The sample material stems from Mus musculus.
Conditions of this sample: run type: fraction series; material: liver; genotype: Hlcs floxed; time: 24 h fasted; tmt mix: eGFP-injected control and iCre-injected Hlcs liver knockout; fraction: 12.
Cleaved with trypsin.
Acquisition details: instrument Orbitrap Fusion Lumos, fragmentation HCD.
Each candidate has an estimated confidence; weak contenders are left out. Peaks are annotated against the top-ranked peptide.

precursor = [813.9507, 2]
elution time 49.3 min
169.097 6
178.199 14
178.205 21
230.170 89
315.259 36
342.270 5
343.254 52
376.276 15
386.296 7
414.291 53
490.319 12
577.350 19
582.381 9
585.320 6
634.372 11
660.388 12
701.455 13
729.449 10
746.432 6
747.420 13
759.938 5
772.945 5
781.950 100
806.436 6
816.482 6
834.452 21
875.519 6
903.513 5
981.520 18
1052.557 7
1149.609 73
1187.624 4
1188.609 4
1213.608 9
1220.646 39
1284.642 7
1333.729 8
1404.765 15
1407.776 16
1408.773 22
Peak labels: y1+ +K[+229.1629] at 376.276, y2+ +N at 490.319, y3+ +S at 577.350, y9+ at 1213.608, y10+ +A at 1284.642, b1+ +[+229.1629]-I at 343.254, b2+ +A at 414.291, b4+ +PA at 582.381, b5+ +F at 729.449, b6+ +S at 816.482, b7+ +S at 903.513, y4-CH4SO+ at 660.388, y5-CH4SO+ at 747.420, y6-CH4SO+ at 834.452, y7-CH4SO+ at 981.520, y8-CH4SO+ at 1052.557, y9-CH4SO+ at 1149.609, y10-CH4SO+ at 1220.646, b10-CH4SO+ at 1187.624, a1+ at 315.259, a2+ at 386.296, a5+ at 701.455, a7+ at 875.519, p-CH4SO++ at 781.950, tag ion at 230.170
Likeliest peptide: [+229.1629]-IAPAFSSM[+15.9949]SNK[+229.1629] [very strong]
Modified residues: a TMT 6/10/11-plex tag on the N-terminus, oxidation on M8 and a TMT 6/10/11-plex tag on K11; Chemical formula: C66[13C]8H121N15[15N]2O21S; Share of listed intensity explained: 81%; Protein's organism: Mus musculus; Order taken from the database: P3-A4